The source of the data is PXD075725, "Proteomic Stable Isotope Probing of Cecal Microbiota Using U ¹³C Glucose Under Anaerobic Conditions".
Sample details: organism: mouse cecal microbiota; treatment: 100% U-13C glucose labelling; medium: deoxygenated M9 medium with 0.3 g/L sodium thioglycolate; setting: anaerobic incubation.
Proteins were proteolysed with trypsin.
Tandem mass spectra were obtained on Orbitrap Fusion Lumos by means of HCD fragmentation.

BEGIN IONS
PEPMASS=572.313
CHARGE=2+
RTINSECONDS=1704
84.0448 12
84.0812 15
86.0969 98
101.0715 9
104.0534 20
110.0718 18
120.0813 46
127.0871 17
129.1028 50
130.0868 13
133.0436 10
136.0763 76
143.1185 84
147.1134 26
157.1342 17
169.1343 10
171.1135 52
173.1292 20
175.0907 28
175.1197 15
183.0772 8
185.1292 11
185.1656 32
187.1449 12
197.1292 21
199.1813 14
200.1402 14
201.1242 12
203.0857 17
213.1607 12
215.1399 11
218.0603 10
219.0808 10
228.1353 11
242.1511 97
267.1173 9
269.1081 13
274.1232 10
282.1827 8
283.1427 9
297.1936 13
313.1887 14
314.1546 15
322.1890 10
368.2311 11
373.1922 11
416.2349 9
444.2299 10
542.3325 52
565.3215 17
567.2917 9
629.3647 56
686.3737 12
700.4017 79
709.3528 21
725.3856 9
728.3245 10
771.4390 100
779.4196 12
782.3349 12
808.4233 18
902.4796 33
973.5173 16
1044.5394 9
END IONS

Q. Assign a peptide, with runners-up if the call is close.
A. GLAMAASPANLK
Estimated confidence: secure, 99%

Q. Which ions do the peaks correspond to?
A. 84.0812 -> K-NH3 immonium; 86.0969 -> L/I immonium; 104.0534 -> M immonium; 129.1028 -> y1-H2O; 130.0868 -> y1-NH3; 143.1185 -> a2; 147.1134 -> y1; 157.1342 -> int LA-CO; 171.1135 -> b2; 175.0907 -> int AM-CO; 185.1292 -> int LA; 200.1402 -> int NL-CO; 203.0857 -> int AM; 228.1353 -> int NL; 242.1511 -> b3; 274.1232 -> int AMA; 283.1427 -> int PAN; 373.1922 -> b4; 416.2349 -> a5; 444.2299 -> b5; 542.3325 -> y5; 629.3647 -> y6; 700.4017 -> y7; 771.4390 -> y8; 902.4796 -> y9; 973.5173 -> y10

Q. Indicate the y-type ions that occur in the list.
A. y1, y5, y6, y7, y8, y9 and y10.